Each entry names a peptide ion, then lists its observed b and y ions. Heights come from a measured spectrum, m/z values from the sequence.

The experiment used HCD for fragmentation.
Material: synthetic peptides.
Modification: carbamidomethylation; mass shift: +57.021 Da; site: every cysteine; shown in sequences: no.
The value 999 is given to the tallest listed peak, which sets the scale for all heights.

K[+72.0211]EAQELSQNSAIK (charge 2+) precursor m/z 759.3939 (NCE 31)
147.113 349 y1
260.197 196 y2
330.166 999 b2
331.234 109 y3
386.198 105 b6^2
401.203 829 b3
429.714 10 b7^2
529.262 183 b4
532.309 450 y5
594.281 79 b10^2
594.815 6 y11^2
658.304 127 b5
659.336 21 y12^2
660.367 121 y6
747.400 771 y7
771.388 89 b6
860.484 504 y8
989.526 442 y9
1117.585 244 y10
1187.554 4 b10
1188.622 694 y11
1258.591 33 b11
1317.664 170 y12
1371.675 6 b12

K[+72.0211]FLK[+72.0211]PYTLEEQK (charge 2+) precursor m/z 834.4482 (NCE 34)
147.113 86 y1
275.171 23 y2
348.192 482 b2
404.214 53 y3
461.276 562 b3
504.256 26 y8^2
533.257 81 y4
646.341 61 y5
661.392 55 b4
747.388 136 y6
910.452 68 y7
1007.504 999 y8
1207.620 246 y9
1320.705 185 y10
1393.725 21 b10
1467.773 33 y11

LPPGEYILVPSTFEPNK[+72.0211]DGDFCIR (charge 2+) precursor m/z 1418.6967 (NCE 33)
175.119 372 y1
211.144 235 b2
494.261 99 b5
657.324 712 b6
770.408 999 b7
883.492 261 b8
982.561 342 b9

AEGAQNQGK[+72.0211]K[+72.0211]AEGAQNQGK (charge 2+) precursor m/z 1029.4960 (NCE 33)
147.113 57 y1
201.087 199 b2
204.134 376 y2
258.108 528 b3
329.146 272 b4
332.193 300 y3
446.236 594 y4
457.204 148 b5
571.247 174 b6
574.294 254 y5
645.331 185 y6
699.306 133 b7
702.353 872 y7
756.327 75 b8
831.396 514 y8
865.427 74 y15^2
902.433 999 y9
956.443 50 b9
1102.549 655 y10
1156.559 77 b10
1302.665 118 y11
1359.686 532 y12
1487.745 56 y13
1601.788 112 y14

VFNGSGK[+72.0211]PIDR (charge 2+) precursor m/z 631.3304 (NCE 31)
175.119 328 y1
247.144 399 b2
290.146 103 y2
350.703 5 y5^2
361.187 76 b3
403.230 23 y3
418.208 15 b4
422.730 7 y7^2
451.241 8 y8^2
500.283 999 y4
505.241 19 b5
508.262 42 y9^2
562.262 5 b6
581.796 7 y10^2
700.399 102 y5
757.420 371 y6
762.378 4 b7
844.452 275 y7
901.474 491 y8
1015.517 871 y9
1087.542 2 b10
1162.585 85 y10

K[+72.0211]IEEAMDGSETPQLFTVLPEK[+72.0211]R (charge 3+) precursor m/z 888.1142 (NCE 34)
175.119 380 y1
301.169 58 y4^2
314.207 277 b2
375.235 266 y2
443.250 127 b3
572.293 90 b4
601.330 999 y4
632.274 45 b11^2
643.330 126 b5
700.401 49 y11^2
714.414 540 y5
774.370 43 b6
813.483 269 y6
889.397 56 b7
914.531 537 y7
1031.506 68 b18^2
1061.599 539 y8
1174.683 192 y9
1263.541 115 b11
1399.794 108 y11